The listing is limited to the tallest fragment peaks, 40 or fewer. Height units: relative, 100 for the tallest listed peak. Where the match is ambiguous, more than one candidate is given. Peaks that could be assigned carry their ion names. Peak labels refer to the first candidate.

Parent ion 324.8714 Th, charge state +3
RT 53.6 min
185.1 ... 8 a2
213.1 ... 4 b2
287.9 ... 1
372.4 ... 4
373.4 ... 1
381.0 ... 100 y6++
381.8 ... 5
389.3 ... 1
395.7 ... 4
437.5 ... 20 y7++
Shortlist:
1. VIWGKITR: secure
Modified residues: none; Calculated monoisotopic mass: 971.5916 Da; Bond coverage: 2 of 7; Measured neutral mass: 971.592 Da

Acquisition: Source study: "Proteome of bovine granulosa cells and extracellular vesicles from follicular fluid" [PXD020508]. Sampled organism(s): Bos taurus. The sample: material: follicular fluid extracellular vesicles; setting: small antral follicles 3-6 mm; extract: SDS-PAGE 10 bands, in-gel trypsin digest. The sample was digested using trypsin. Which instrument? LTQ Orbitrap Velos. Fragment m/z values are accurate only to about 0.5.